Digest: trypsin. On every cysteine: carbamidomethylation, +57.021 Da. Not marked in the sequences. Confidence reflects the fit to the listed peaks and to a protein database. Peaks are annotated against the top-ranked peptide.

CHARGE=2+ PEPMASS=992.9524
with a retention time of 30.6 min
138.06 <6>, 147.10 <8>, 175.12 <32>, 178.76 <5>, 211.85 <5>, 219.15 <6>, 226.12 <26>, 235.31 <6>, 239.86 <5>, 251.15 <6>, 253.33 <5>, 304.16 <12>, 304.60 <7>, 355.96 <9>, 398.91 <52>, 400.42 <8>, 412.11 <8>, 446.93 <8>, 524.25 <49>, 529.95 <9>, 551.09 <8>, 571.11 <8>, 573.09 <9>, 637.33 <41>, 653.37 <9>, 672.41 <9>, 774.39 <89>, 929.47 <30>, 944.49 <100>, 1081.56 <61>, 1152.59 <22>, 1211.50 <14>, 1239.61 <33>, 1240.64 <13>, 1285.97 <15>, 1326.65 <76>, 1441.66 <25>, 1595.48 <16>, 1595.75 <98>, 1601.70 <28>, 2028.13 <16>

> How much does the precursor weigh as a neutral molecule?
(m/z − 1.00728) × 2 = 1983.890 Da.

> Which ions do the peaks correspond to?
175.12 = y1 +R, 304.16 = y2 +E, 524.25 = y4 +GY, 637.33 = y5 +I, 774.39 = y6 +H, 944.49 = y8 +GI, 1081.56 = y9 +H, 1152.59 = y10 +A, 1239.61 = y11 +S, 1326.65 = y12 +S, 1441.66 = y13 +D, 1601.70 = y14 +C, 1211.50 = b12, 226.12 = PQ internal, 251.15 = IH internal

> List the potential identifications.
- TGPQCDSSAHGIHIGYER (confidence 99%)

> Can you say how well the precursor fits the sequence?
Theory gives m/z 992.9501; the error is then +2.3 ppm.

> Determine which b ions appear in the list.
b12.

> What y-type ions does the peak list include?
y1, y2, y4, y5, y6, y8, y9, y10, y11, y12, y13 and y14.